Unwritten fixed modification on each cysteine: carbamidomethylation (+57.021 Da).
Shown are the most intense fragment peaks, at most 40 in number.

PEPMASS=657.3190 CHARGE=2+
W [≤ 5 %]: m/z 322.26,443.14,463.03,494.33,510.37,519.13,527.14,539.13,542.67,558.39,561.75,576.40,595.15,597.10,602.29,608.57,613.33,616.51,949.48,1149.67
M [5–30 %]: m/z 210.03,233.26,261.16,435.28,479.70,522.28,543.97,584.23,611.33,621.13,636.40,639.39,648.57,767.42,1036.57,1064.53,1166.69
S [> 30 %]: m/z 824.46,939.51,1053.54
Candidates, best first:
- FLNDGMNSLFR (confidence 99%)
Modified residues: none; Chemical formula: C58H88N16O17S; Calculated monoisotopic mass: 1312.6234 Da; Error: +0.0 ppm; Bonds covered: 9 of 10; Precursor neutral mass: 1312.623 Da
Peak assignments: 322.26 y2, 435.28 y3, 522.28 y4, 636.40 y5, 767.42 y6, 824.46 y7, 939.51 y8, 1053.54 y9, 1166.69 y10, 261.16 b2, 1036.57 y9-NH3, 1149.67 y10-NH3, 233.26 a2, 648.57 precursor-H2O++

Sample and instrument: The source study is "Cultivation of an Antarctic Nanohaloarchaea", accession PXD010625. Experimental condition: run type: fraction series; organism: Candidatus Nanohaloarchaeum antarcticus with Halorubrum lacusprofundi (enrichment co-culture); material: cells (whole cell protein extract); extract: SDS-PAGE gel slice, in-gel trypsin digest; fraction: gel slice 175-315 kDa. Proteolysis was carried out with trypsin. Note that the instrument was Orbitrap Fusion Lumos. MS2 resolution: low (0.5 m/z tolerance).